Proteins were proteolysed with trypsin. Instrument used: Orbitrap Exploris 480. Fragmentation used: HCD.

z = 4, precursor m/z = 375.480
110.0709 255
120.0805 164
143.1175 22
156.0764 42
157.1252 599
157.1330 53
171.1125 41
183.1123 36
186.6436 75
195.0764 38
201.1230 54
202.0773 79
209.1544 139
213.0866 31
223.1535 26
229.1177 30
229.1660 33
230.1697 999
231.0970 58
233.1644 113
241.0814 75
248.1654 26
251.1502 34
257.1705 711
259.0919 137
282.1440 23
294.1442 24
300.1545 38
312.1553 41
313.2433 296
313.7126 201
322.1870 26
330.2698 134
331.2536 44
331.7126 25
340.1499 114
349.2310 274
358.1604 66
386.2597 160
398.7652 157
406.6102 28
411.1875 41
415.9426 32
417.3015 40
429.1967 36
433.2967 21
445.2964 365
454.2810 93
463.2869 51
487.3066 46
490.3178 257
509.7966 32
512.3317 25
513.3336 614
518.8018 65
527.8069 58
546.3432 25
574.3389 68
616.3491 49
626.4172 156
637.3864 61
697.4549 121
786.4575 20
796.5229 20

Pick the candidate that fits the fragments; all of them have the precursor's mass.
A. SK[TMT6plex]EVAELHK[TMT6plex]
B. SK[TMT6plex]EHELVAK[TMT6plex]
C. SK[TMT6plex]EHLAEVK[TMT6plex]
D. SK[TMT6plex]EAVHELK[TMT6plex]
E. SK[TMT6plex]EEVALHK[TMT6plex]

The answer is E. b and y ions matched to peaks: 9 for A, 5 for B, 5 for C, 5 for D and 13 for E.

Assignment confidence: 99%
Fragment matches: 110.0709 is imm(H); 143.1175 is internal VA-CO; 171.1125 is internal VA; 201.1230 is internal EV-CO; 223.1535 is b2++; 229.1177 is internal EV; 230.1697 is cleaved tag; 231.0970 is internal EE-CO; 241.0814 is internal EE-H2O; 251.1502 is internal LH; 257.1705 is y2++; 259.0919 is internal EE; 282.1440 is internal EVA-H2O; 300.1545 is internal EVA; 313.7126 is y3++; 322.1870 is internal ALH; 340.1499 is internal EEV-H2O; 349.2310 is y4++; 358.1604 is internal EEV; 398.7652 is y5++; 417.3015 is a2; 429.1967 is internal EEVA; 445.2964 is b2; 454.2810 is y6-H2O++; 463.2869 is y6++; 487.3066 is internal K[TMT6plex]E; 513.3336 is y2; 518.8018 is y7-H2O++; 527.8069 is y7++; 546.3432 is a3; 574.3389 is b3; 616.3491 is internal K[TMT6plex]EE; 626.4172 is y3; 697.4549 is y4; 796.5229 is y5